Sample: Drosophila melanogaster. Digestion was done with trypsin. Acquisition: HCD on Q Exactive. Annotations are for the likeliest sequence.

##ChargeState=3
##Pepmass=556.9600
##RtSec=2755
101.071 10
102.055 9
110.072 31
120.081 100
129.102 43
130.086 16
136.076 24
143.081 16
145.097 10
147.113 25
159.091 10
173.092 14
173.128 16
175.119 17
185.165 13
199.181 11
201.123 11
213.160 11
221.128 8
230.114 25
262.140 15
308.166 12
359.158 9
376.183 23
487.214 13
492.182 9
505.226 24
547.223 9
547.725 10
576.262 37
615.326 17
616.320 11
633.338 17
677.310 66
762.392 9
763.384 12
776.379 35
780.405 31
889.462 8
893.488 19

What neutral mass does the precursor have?
By the relation M = (m/z − 1.00728) × 3, M is 1667.858 Da.

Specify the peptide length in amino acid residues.
14 amino acid residues.

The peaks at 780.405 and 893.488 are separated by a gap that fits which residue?
gap=113.083; residue=leucine or isoleucine (L/I); residue mass=113.084

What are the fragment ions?
147.113 → y1
262.140 → y2
376.183 → y3
505.226 → y4
576.262 → y5
677.310 → y6
776.379 → y7
889.462 → y8
633.338 → b5
780.405 → b6
893.488 → b7
129.102 → y1-18
130.086 → y1-17
359.158 → y3-17
487.214 → y4-18
615.326 → b5-18
308.166 → b5-18^2+
762.392 → b6-18
763.384 → b6-17
145.097 → int(TA-28)
173.092 → int(TA)
173.128 → int(VT-28)
185.165 → int(IV-28)
201.123 → int(VT)
213.160 → int(IV)
230.114 → int(QT)
101.071 → imm Q
102.055 → imm E
120.081 → imm F

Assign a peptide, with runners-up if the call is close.
KFQQTFIVTAENDK
P(correct): 99%
Could also be: none

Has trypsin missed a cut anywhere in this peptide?
The sequence shows 1: after K1.

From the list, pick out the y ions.
y1, y2, y3, y4, y5, y6, y7 and y8.